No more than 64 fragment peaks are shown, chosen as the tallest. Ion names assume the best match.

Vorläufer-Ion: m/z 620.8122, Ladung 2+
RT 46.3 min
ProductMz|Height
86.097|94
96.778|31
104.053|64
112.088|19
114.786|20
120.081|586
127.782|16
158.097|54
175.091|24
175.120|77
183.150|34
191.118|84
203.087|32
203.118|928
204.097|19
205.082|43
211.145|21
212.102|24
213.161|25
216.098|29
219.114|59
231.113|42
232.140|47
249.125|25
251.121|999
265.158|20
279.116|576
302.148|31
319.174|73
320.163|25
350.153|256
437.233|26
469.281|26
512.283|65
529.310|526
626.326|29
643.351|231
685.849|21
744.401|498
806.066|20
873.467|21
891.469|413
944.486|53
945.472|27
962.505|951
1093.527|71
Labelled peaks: 86.097 -> Imm-L/I | 104.053 -> Imm-M | 112.088 -> Imm-R-NH3 | 120.081 -> Imm-F | 175.120 -> y1 | 183.150 -> int(PL-CO) | 191.118 -> int(AF-CO) | 211.145 -> int(PL) | 212.102 -> int(NP) | 216.098 -> int(TN) | 219.114 -> int(AF) | 231.113 -> int(FT-H2O) | 232.140 -> y2 | 249.125 -> int(FT) | 251.121 -> a2 | 265.158 -> y5++ | 279.116 -> b2 | 302.148 -> y3-NH3 | 319.174 -> y3 | 320.163 -> int(AFT) | 350.153 -> b3 | 437.233 -> y8-H2O++ | 512.283 -> y5-NH3 | 529.310 -> y5 | 626.326 -> y6-NH3 | 643.351 -> y6 | 744.401 -> y7 | 891.469 -> y8 | 944.486 -> y9-H2O | 945.472 -> y9-NH3 | 962.505 -> y9
Best hit: FMAFTNPLSGR
Confidence in the match: very high
Elemental formula: C56H85N15O15S | Theoretical neutral mass: 1239.6070 Da | Mass error: +2.3 ppm | Intensity explained: 82% | Bond coverage: 8 of 10 | From protein: Myozenin 2 (MYOZ2, E5FXR5) | Residues: 219-229 | Protein's organism: Ovis aries | Measured neutral mass: 1239.610 Da

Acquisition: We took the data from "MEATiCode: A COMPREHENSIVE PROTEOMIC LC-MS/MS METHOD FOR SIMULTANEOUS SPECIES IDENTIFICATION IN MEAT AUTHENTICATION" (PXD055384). Conditions of this sample: extract: ammonium bicarbonate protein extract, tryptic digest. The proteins underwent trypsin digestion. Which instrument and fragmentation? Q Exactive and HCD.